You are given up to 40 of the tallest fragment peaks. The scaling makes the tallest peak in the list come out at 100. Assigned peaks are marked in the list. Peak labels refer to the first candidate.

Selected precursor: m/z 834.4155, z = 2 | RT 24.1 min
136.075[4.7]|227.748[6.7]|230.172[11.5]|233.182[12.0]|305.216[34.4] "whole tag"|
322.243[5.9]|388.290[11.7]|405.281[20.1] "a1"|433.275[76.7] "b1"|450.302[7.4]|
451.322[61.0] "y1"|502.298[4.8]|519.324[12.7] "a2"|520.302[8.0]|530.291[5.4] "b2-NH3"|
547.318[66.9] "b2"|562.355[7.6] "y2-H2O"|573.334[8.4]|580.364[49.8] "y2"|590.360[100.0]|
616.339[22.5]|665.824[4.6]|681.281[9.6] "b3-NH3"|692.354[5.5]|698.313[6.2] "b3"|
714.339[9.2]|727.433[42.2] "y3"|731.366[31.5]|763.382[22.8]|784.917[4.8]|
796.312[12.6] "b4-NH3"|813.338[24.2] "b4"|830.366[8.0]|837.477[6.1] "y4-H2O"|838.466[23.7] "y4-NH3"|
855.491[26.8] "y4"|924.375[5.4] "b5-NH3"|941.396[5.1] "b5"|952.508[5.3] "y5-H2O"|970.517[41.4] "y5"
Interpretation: [TMTpro]-QNC[Trioxidation]DQFEK[TMTpro] 90%
Modified residues: a TMTpro tag on the N-terminus, trioxidation on C3 and a TMTpro tag on K8
Elemental formula: C57[13C]14H112N14[15N]4O25S
Monoisotopic mass: 1666.8118 Da
Precursor error: +2.8 ppm
Explained intensity: 65%
Bonds covered: 7 of 7
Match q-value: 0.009
From protein: Albumin (ALB, P02769)
Protein positions: 413-420
Protein's organism: Bos taurus

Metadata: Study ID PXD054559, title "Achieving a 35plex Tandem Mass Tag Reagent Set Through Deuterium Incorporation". organism=Homo sapiens. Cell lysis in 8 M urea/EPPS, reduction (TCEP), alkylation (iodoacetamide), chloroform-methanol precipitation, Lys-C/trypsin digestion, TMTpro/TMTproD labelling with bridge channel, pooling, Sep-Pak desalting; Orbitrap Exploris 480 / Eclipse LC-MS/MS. Recorded for this sample: material: cells. Protease: trypsin. Fragmentation was carried out by HCD.